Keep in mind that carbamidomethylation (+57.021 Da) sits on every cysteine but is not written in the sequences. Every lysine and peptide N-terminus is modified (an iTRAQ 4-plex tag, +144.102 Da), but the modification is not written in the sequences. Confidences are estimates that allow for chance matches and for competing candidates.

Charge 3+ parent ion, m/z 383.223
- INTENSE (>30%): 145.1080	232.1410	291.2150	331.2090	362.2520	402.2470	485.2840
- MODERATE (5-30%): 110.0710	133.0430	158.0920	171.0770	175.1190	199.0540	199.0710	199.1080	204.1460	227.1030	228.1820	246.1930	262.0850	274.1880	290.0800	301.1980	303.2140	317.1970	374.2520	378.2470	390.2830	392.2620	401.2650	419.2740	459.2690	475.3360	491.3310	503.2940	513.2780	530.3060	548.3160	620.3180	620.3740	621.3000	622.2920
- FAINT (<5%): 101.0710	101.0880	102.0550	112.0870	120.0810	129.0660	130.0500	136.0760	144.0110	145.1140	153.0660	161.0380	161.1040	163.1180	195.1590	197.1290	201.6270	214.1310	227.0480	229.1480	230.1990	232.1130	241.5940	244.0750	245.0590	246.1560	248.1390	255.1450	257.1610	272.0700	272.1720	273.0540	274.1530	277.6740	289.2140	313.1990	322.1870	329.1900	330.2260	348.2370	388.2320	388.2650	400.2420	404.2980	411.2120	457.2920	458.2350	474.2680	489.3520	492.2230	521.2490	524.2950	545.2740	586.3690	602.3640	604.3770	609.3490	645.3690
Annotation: 291.2150 y1; 419.2740 y2; 548.3160 y3; 645.3690 y4; 232.1410 b1; 331.2090 b2; 402.2470 b3; 503.2940 b4; 274.1880 y1-NH3; 401.2650 y2-H2O; 201.6270 y2-NH3++; 530.3060 y3-H2O; 313.1990 b2-H2O; 485.2840 b4-H2O; 204.1460 a1; 303.2140 a2; 374.2520 a3; 199.1080 TP internal; 227.1030 PE internal; 101.0710 imm. Q; 102.0550 imm. E; 145.1080 intact tag
Interpretation: SVATPEQK [near certain]
PTMs: only the fixed ones; Theoretical neutral mass: 1146.6488 Da; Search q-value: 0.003; From protein: Glutathione hydrolase 1 proenzyme (Ggt1, Q60928); Position in protein: 301-308; Measured neutral mass: 1146.647 Da

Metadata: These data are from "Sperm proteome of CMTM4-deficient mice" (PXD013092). Biological source: Mus musculus. Proteins were digested with trypsin. The instrument in this experiment was Q Exactive.